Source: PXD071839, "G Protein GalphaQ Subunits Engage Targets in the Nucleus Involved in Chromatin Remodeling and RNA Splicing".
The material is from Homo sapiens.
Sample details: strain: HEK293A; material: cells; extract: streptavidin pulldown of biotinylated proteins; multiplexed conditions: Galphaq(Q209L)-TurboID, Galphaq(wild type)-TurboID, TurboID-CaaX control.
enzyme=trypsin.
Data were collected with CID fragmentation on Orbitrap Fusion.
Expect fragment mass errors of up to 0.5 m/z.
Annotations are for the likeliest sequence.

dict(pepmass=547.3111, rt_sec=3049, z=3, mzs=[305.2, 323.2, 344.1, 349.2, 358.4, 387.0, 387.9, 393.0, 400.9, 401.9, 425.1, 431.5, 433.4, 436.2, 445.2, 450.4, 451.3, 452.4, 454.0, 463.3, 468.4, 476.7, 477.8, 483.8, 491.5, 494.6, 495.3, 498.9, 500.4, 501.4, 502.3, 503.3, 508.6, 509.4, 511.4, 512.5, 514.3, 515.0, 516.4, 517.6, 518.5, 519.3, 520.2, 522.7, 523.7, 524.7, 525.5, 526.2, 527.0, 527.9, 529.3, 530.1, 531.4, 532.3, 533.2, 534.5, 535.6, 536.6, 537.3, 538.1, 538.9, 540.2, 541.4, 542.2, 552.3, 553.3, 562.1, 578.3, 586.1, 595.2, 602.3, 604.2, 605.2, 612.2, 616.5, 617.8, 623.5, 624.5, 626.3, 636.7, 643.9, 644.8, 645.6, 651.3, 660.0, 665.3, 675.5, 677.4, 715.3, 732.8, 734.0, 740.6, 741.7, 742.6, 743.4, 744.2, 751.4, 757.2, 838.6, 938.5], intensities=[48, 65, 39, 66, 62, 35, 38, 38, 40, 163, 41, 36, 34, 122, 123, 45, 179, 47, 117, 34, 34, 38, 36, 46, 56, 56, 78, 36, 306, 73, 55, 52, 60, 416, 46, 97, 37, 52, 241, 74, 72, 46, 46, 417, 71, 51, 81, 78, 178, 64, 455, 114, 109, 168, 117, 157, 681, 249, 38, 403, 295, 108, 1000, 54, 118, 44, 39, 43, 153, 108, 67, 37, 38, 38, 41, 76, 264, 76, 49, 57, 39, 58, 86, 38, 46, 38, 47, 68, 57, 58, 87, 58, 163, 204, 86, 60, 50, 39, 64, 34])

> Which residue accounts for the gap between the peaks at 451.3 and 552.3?
The observed gap, 101.0, agrees with the residue mass of threonine (T), 101.0.

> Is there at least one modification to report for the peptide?
Yes. Reportable: a TMTpro tag on the N-terminus and a TMTpro tag on K10.

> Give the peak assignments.
- 541.4: precursor-H2O+++
- 509.4: b7++
- 500.4: b7-H2O++
- 623.5: y3+
- 451.3: y1+
- 401.9: b5++
- 445.2: b6++
- 436.2: b6-H2O++
- 552.3: y2+
- 595.2: b9++
- 624.5: y3+ isotope
- 838.6: y5+
- 491.5: b2+
- 751.4: y4+
- 452.4: y1+ isotope
- 553.3: y2+ isotope
- 578.3: b3+

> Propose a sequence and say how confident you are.
#1 (+304.21)-VSSHSSQATK(+304.21): 98%

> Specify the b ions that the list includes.
b2, b3, b5, b6, b7 and b9.